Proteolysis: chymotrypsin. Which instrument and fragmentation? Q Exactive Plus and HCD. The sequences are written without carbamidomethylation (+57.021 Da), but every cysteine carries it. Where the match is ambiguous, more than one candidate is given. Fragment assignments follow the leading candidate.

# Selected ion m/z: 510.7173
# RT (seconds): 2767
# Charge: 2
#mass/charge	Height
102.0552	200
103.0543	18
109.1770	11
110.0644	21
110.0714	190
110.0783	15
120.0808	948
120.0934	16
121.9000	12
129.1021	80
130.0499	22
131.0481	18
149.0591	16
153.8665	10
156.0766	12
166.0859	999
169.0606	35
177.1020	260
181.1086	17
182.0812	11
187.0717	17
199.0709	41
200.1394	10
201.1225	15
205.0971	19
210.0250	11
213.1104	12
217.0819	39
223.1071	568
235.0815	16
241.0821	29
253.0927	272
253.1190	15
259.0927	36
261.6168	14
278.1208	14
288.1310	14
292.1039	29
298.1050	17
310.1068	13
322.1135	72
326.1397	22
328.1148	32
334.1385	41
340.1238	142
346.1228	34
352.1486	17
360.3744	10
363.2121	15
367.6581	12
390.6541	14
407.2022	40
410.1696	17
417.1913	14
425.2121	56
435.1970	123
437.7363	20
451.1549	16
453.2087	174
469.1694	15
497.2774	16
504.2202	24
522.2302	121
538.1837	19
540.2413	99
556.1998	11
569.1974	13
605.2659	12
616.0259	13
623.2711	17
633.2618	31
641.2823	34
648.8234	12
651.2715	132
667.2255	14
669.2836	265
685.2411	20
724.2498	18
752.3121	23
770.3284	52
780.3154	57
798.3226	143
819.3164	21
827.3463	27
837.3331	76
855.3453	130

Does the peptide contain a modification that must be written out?
Negative.

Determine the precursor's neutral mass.
From (m/z − 1.00728) × 2 we get 1019.420 Da.

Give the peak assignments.
y1 +F at 166.0859, y2 +G at 223.1071, y3 +E at 352.1486, b2 +HD at 253.0927, b3 +S at 340.1238, b4 +I at 453.2087, b5 +S at 540.2413, b6 +E at 669.2836, b7 +E at 798.3226, b8 +G at 855.3453, y2-H2O at 205.0971, y3-H2O at 334.1385, b2-H2O at 235.0815, b3-H2O at 322.1135, b4-H2O at 435.1970, b5-H2O at 522.2302, b5-H2O++ at 261.6168, b6-H2O at 651.2715, b6-H2O++ at 326.1397, b7-H2O at 780.3154, b8-H2O at 837.3331, a4 at 425.2121, a7 at 770.3284, a8 at 827.3463, internal EG-H2O at 169.0606, internal EG at 187.0717, internal SE-H2O at 199.0709, internal SI at 201.1225, internal SE at 217.0819, internal EE-H2O at 241.0821, internal EE at 259.0927, internal SEE-H2O at 328.1148, internal SEE at 346.1228, immonium E at 102.0552, immonium H at 110.0714, immonium F at 120.0808

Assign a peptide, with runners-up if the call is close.
* HDSISEEGF: near certain

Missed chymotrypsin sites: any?
No missed cleavages.